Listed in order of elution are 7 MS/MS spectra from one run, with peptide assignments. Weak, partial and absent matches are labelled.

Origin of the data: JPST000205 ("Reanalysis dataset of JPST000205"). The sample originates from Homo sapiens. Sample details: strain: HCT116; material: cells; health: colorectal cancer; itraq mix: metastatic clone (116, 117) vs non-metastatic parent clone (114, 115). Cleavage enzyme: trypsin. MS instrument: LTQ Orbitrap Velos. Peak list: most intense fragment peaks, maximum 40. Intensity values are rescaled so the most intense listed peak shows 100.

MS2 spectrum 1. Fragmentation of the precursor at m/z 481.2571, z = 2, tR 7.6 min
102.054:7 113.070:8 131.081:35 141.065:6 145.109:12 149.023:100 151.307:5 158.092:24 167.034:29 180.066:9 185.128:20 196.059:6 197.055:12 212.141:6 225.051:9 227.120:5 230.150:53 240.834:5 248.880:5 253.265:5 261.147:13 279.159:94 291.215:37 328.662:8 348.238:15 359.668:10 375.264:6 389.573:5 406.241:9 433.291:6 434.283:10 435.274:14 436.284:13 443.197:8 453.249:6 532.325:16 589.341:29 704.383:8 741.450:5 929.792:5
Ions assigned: y1 = 291.215; y4 = 532.325; y3 = 435.274; intact tag = 145.109
Assignment: [+42.0106]-AGTSAPGSK[+144.1021] [0.60]

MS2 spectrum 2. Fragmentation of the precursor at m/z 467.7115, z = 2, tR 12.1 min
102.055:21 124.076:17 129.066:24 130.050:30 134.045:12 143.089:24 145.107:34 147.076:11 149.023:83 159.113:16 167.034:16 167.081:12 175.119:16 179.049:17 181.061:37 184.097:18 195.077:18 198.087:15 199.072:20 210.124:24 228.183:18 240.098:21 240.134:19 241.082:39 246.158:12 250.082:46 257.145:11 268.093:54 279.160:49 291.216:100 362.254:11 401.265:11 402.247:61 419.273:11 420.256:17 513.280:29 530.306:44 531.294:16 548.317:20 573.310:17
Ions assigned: none
Assignment: unidentified

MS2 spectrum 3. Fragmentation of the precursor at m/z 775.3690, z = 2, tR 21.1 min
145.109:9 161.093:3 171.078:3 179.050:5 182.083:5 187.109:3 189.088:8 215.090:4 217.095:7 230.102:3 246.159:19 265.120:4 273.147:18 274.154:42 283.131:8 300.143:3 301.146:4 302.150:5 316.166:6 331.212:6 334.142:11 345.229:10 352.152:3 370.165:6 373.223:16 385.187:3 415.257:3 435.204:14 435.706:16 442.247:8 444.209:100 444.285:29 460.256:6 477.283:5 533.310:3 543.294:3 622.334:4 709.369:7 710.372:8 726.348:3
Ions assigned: none
Assignment: not identified

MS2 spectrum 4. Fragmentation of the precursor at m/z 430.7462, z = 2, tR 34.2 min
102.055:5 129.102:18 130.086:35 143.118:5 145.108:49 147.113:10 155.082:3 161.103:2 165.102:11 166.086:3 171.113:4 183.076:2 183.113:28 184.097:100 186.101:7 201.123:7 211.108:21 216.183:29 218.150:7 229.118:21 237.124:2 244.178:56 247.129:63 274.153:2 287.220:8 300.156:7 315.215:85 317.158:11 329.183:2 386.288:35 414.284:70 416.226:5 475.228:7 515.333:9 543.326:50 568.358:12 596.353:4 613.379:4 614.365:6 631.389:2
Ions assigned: none
Assignment: no confident match

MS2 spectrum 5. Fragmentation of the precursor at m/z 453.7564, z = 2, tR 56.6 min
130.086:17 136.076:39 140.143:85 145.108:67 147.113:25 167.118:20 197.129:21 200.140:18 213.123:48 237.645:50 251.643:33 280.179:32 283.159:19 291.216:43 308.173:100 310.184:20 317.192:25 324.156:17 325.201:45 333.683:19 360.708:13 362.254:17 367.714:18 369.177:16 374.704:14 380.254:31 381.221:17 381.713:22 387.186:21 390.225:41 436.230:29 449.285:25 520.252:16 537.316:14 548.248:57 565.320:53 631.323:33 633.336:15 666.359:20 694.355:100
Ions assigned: none
Assignment: not identified

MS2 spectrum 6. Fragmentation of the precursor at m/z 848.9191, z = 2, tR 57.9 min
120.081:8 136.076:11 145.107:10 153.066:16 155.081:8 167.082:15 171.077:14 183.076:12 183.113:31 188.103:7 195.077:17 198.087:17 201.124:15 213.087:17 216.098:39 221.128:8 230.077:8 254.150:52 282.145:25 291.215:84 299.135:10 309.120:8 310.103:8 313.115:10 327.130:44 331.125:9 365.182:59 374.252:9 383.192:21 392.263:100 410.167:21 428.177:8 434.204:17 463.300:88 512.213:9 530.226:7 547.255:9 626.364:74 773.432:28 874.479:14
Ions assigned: none
Assignment: no confident match

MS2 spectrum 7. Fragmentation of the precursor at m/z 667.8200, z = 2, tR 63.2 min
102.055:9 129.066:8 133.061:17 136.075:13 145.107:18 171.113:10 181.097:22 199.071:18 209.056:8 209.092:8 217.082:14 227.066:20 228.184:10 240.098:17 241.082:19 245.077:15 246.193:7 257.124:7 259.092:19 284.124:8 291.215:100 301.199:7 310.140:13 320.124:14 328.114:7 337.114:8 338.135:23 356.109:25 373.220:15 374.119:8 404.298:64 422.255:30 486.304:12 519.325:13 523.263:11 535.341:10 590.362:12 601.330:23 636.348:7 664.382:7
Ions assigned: none
Assignment: no peptide assigned